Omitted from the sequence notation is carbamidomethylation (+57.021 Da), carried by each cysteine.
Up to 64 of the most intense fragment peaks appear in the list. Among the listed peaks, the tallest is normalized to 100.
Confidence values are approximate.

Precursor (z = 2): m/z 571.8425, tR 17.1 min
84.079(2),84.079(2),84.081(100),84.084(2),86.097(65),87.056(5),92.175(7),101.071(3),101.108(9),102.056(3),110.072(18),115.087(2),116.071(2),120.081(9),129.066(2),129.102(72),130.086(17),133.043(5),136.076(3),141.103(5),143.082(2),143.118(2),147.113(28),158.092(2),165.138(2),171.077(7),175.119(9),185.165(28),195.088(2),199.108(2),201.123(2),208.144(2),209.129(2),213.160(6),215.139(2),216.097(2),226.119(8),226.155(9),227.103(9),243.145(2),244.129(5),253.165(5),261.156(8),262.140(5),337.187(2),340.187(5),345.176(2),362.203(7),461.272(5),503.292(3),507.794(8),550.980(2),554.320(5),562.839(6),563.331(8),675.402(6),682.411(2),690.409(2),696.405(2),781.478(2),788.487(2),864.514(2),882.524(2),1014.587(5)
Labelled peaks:
y1 147.113
y2 261.156
y3 362.203
y4 461.272
y6 675.402
y7 788.487
y9 1014.587
y9^2+ 507.794
b2 226.155
b6 682.411
b7 781.478
b8 882.524
y1-H2O 129.102
y1-NH3 130.086
y2-H2O 243.145
y2-NH3 244.129
y3-NH3 345.176
b2-H2O 208.144
b2-NH3 209.129
b3-H2O 337.187
b8-H2O 864.514
a1 101.108
precursor-H2O^2+ 562.839
precursor-NH3^2+ 563.331
internal-PEI 340.187
internal-PEITL 554.320
imm. K-NH3 84.081
imm. L/I 86.097
imm. N 87.056
imm. E 102.056
Candidates, best first:
1) KPEITLVTNK - 99%
Modifications: none
Elemental formula: C51H91N13O16
Error: -0.2 ppm
Explained intensity: 71%
Bond coverage: 8 of 9
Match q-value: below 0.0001
Protein match: Cell division protein FtsZ (ftsZ, B6ELH1)

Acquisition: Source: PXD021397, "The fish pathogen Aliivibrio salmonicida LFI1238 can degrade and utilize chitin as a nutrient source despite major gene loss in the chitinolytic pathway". Source species: Aliivibrio salmonicida LFI1238. Sample conditions: strain: LFI1238; medium: minimal medium with 1% beta-chitin as sole carbon source; time: mid-exponential phase. The proteins had been digested by trypsin. The instrument in this experiment was Q Exactive; ions were fragmented by HCD.